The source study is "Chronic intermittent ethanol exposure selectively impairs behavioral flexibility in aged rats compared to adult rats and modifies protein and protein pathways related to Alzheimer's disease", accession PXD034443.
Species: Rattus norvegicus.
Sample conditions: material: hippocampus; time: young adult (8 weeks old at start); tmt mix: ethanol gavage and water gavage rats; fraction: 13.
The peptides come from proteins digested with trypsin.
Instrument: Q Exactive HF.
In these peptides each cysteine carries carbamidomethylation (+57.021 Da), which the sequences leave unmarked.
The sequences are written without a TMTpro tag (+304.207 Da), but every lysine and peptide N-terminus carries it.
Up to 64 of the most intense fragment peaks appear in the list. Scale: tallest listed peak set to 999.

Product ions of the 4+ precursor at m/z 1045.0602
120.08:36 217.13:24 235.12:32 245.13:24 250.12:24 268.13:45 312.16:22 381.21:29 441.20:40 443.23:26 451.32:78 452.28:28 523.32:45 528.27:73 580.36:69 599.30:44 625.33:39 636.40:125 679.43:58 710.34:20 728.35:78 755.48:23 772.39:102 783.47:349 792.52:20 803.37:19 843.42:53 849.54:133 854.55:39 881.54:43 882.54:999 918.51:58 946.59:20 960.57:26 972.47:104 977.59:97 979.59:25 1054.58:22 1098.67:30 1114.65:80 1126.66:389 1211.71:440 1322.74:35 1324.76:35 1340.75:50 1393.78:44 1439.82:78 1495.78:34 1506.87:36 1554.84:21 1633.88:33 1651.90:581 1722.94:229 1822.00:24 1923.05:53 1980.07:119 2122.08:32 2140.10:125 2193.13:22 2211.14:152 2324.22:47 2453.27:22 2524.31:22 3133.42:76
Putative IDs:
#1 FALFVPFPTSLEAEIACGSLAPDVEPHQGLVEK (prob. 99%)
Modifications: only the fixed ones
Bond coverage: 29 of 32
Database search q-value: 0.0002
Protein: L antigen family member 3 (Lage3, A6KRQ5)
Measured neutral mass: 4176.212 Da
Annotated peaks: 451.32 [y1]; 580.36 [y2]; 679.43 [y3]; 792.52 [y4]; 849.54 [y5]; 977.59 [y6]; 1114.65 [y7]; 1211.71 [y8]; 1340.75 [y9]; 1439.82 [y10]; 1554.84 [y11]; 1651.90 [y12]; 1722.94 [y13]; 918.51 [y14++]; 1923.05 [y15]; 1980.07 [y16]; 2140.10 [y17]; 2211.14 [y18]; 2324.22 [y19]; 2453.27 [y20]; 2524.31 [y21]; 452.28 [b1]; 523.32 [b2]; 636.40 [b3]; 783.47 [b4]; 882.54 [b5]; 979.59 [b6]; 1126.66 [b7]; 1324.76 [b9]; 960.57 [y6-NH3]; 1322.74 [y9-H2O]; 1633.88 [y12-H2O]; 2122.08 [y17-H2O]; 2193.13 [y18-H2O]; 1393.78 [b10-H2O]; 1506.87 [b11-H2O]; 755.48 [a4]; 854.55 [a5]; 1098.67 [a7]; 217.13 [internal PF-CO]; 235.12 [internal PH]; 245.13 [internal PF]; 312.16 [internal PDV]; 441.20 [internal PDVE]; 443.23 [internal PFPT]; 528.27 [internal PTSLE]; 599.30 [internal PTSLEA]; 120.08 [imm(F)]